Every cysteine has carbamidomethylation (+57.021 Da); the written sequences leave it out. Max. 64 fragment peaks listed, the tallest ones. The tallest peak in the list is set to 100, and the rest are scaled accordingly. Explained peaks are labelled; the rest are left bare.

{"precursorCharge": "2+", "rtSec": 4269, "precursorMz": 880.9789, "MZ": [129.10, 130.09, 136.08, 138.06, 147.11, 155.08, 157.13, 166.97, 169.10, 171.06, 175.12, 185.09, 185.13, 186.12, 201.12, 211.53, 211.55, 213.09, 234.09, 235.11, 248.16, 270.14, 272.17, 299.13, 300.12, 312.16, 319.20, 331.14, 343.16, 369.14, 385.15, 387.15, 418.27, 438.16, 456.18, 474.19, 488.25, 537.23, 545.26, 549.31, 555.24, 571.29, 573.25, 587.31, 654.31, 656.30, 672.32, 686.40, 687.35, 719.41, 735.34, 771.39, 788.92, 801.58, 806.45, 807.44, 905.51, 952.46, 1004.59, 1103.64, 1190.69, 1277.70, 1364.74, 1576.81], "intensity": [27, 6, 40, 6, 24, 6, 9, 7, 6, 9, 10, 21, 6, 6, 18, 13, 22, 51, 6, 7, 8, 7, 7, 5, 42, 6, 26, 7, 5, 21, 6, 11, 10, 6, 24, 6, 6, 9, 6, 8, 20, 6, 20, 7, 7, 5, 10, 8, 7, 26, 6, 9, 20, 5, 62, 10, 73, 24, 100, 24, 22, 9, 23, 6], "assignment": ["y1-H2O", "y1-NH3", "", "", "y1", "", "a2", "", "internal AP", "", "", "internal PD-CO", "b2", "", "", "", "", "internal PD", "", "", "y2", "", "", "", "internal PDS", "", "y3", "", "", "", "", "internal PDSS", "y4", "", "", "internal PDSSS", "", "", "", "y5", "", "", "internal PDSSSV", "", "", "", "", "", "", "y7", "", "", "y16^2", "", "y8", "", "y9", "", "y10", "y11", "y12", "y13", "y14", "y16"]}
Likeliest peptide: LAPDSSSVVVSGLMVATK 99%
Modifications: none
Elemental formula: C76H133N19O26S
Calculated mass: 1759.9390 Da
Precursor mass error: +2.4 ppm
Backbone bonds with an ion: 14 of 17
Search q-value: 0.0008
Precursor neutral mass: 1759.943 Da
Stretches of unproven order: L1-A2, P3-D4, G12-L13

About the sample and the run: The sample analysed here came from Homo sapiens. Sample conditions: material: aortic valve leaflet; extract: 4 M guanidine hydrochloride extract (core matrisome), deglycosylated. Peptides were produced with trypsin as the protease. Spectra from Q Exactive HF, fragmentation method HCD.